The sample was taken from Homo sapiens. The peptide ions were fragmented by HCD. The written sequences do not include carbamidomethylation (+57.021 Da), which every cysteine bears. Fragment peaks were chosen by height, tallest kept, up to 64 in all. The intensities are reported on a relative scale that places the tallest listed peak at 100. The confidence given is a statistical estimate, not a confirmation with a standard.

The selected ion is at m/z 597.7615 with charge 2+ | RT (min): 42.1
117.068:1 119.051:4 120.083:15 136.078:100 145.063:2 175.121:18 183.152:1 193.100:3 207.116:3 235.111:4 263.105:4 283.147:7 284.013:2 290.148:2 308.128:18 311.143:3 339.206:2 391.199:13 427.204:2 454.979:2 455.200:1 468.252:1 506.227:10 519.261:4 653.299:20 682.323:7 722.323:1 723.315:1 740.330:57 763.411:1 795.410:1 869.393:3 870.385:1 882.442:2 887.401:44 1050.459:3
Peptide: SGYFSFDTDR
Certainty: 0.99
PTMs: none
Error: +8.0 ppm
Share of listed intensity explained: 91%
Bonds covered: 8 of 9
Source protein: Bcl-2-like protein 11 (BCL2L11, O43521)
Residues the ladder does not order: S1-G2
Explained peaks: Imm-Y 136.08 | y6 740.33 | y7 887.40 | y5 653.30 | y1 175.12 | b3 308.13 | Imm-F 120.08 | y3 391.20 | y4 506.23 | internal-YF-CO 283.15 | internal-FS 235.11 | internal-FD 263.11 | y8 1050.46 | y7-H2O 869.39 | internal-FS-CO 207.12 | internal-YF 311.14 | b2 145.06 | a4 427.20 | y2 290.15 | a2 117.07 | y6-H2O 722.32 | b4 455.20